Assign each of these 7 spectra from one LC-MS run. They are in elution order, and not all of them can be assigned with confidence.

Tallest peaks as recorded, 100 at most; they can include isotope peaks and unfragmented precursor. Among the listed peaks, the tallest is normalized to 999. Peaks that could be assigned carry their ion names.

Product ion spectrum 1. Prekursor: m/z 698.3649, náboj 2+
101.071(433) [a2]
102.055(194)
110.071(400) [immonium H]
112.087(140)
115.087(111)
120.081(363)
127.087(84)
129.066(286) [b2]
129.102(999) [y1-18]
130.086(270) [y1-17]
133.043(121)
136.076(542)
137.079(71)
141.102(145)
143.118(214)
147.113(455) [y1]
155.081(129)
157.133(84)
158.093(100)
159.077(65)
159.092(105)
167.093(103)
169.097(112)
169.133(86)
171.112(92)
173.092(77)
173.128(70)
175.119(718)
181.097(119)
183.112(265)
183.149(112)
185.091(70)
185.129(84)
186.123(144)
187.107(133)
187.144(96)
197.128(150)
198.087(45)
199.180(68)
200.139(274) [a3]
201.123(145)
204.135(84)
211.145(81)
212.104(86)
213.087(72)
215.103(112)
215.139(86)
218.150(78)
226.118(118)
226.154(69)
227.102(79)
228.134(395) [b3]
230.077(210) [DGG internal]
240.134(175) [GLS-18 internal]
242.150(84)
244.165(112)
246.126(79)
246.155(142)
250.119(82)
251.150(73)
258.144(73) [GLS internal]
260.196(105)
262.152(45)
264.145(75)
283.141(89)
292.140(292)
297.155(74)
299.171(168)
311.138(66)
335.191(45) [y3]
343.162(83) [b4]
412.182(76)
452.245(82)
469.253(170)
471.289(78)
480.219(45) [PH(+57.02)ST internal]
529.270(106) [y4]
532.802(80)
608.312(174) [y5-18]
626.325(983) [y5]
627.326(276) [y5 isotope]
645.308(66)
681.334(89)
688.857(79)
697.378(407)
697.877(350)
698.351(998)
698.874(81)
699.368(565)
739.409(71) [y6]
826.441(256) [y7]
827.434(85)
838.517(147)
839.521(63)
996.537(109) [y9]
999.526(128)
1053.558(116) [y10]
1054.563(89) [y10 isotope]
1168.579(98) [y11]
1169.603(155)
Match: GAVDGGLSIPH(+57.02)STK
P(correct): 0.90
PTMs: carbamidomethylation on H11
Molecular formula: C59H98N18O21
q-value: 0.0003
Protein match: Large ribosomal subunit protein uL18 (RPL5, P46777)
Protein's organism: Homo sapiens
Neutral mass: 1394.715 Da
Stretches of unproven order: G1-A2, G6-L7, S12-T13

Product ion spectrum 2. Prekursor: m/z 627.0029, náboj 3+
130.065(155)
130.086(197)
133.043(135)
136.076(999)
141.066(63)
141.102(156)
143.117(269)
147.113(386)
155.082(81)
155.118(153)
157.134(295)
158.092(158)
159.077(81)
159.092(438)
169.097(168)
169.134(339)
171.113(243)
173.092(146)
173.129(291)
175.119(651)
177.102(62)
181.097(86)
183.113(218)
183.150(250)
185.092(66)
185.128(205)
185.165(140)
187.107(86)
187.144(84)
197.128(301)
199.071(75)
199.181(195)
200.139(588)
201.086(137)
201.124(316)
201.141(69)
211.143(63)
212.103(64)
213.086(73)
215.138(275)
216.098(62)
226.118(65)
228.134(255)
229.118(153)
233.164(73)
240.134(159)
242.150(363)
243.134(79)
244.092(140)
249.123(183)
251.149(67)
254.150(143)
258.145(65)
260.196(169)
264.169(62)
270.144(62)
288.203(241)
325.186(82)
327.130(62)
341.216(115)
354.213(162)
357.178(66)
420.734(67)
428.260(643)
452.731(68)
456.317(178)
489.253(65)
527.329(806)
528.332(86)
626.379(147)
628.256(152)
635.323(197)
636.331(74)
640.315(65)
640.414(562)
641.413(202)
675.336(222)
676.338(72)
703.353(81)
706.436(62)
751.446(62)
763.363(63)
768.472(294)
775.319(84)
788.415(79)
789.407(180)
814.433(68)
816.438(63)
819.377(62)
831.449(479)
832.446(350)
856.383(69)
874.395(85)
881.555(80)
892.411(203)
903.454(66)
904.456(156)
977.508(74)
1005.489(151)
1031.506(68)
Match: none found
Neutral mass: 1877.987 Da

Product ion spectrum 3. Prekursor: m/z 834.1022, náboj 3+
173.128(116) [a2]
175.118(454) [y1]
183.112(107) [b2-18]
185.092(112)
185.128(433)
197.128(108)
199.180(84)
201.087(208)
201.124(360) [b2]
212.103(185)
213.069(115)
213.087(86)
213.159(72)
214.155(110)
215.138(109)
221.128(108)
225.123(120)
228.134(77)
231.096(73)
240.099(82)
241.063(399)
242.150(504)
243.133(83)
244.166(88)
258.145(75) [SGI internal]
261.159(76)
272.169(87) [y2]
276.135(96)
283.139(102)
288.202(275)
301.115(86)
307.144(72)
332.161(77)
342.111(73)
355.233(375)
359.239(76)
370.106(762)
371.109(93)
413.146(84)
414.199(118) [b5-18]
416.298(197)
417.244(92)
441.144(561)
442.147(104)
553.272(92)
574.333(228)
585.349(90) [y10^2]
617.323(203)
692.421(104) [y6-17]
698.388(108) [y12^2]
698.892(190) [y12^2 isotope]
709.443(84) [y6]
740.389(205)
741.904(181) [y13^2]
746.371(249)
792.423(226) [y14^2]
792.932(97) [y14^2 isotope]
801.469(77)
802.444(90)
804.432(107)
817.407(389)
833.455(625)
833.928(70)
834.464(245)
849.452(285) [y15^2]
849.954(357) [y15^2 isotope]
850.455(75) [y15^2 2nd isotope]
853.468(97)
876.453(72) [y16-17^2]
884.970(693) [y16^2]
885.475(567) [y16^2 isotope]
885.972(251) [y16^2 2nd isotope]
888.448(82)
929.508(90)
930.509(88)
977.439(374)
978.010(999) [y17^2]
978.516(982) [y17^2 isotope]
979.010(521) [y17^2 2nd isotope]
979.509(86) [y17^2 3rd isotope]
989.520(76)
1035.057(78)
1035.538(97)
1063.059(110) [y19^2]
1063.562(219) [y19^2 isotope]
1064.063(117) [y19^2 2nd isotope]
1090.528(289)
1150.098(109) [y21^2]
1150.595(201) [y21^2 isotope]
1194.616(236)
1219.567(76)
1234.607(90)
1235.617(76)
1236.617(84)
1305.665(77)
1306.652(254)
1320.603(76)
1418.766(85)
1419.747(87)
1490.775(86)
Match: LSSSGIWANTSPEAELFPALRPR picked at isotope +1
P(correct): 0.70
Neutral mass: 2499.285 Da (M+1 peak)

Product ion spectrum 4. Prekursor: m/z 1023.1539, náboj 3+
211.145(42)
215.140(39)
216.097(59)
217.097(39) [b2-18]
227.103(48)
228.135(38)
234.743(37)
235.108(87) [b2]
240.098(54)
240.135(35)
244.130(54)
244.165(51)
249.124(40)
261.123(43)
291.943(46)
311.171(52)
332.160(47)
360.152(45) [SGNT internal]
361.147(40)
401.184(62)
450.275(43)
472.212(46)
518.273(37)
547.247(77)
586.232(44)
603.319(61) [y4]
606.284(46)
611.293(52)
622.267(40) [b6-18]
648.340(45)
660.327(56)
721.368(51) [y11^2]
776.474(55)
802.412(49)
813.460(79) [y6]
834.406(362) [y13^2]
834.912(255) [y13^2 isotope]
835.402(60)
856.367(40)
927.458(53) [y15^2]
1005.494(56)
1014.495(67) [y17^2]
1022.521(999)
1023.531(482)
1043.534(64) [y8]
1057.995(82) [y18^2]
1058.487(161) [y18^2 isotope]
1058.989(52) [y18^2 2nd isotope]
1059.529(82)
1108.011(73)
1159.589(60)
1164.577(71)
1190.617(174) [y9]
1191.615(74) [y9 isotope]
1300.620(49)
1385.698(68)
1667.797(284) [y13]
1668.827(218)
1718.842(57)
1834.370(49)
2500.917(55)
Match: FSFSGNTLVSSSADPEGH(+57.02)FETPIWIER
P(correct): 0.35
Neutral mass: 3066.440 Da

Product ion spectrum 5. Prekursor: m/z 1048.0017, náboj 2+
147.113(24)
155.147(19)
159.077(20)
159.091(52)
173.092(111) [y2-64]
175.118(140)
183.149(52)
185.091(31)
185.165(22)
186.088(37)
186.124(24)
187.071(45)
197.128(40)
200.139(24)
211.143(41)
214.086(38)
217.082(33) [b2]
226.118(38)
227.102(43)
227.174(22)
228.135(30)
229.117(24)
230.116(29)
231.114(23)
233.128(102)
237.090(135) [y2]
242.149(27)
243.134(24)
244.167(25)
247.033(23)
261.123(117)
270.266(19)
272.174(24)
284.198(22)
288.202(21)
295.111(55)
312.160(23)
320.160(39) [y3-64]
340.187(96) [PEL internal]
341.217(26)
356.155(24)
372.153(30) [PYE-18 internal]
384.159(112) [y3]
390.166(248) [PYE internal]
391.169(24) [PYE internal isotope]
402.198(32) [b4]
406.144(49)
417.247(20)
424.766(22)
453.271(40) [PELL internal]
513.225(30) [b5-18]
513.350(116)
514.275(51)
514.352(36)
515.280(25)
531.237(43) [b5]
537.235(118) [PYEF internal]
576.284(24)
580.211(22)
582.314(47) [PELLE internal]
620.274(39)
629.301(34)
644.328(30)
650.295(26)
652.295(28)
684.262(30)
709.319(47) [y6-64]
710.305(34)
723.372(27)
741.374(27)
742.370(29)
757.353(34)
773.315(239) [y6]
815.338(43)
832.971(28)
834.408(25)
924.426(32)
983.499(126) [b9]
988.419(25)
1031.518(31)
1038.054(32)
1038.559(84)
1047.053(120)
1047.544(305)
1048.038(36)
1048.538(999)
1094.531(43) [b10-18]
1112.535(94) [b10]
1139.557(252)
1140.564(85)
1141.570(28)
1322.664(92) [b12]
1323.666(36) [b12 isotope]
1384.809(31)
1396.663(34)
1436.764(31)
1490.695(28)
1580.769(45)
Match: TN(+0.98)GKEPELLEPIPYEFM(+15.99)A
P(correct): 0.85
PTMs: deamidation on N2 and oxidation on M17
Molecular formula: C95H143N19O32S
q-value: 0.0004
Protein match: Large ribosomal subunit protein eL21 (RPL21, P46778)
Protein's organism: Homo sapiens
Neutral mass: 2093.989 Da
Stretches of unproven order: T1-N2, G3-K4, P6-L9, P11-I12, P13-E15, M17-A18

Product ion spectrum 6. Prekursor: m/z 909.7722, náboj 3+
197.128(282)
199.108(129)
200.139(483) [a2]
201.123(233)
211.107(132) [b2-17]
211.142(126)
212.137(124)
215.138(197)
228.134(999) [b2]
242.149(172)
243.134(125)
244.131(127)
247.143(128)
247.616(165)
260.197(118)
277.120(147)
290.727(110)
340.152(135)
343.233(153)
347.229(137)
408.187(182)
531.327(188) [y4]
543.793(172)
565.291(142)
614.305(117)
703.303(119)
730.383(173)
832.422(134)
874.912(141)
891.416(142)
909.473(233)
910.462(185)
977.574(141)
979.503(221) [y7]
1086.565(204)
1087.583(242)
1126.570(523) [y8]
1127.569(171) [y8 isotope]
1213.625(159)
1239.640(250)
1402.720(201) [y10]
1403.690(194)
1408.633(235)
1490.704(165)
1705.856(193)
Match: LNIEEFEFSQSYLFFWDKVER picked at isotope +1
P(correct): 0.55
Also possible: LNIEEFEFSQ(+0.98)SYLFFWDKVER [0.35]
Protein match: Bleomycin hydrolase (BLMH, Q13867)
Protein's organism: Homo sapiens
Neutral mass: 2726.295 Da (M+1 peak)

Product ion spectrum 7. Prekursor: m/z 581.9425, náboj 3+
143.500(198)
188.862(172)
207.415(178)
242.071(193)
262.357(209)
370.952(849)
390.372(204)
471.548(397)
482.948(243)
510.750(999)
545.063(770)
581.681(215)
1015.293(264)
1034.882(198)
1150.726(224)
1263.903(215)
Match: none found
Neutral mass: 1742.806 Da

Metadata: This sample is of Homo sapiens origin. Cells lysed in urea/thiourea/CHAPS buffer, proteins stacked in acrylamide gel, in-gel trypsin digestion; label-free LC-MS on Ultimate 3000 RSLC with 2 h gradient and Q Exactive Plus, data-dependent top10; MaxQuant LFQ. Conditions of this sample: strain: UM-UC-3; material: cultured cells; genotype: empty vector control; health: urothelial carcinoma; medium: DMEM GlutaMAX with 10% fetal calf serum. Proteolysis: trypsin. Peptide fragmentation: HCD.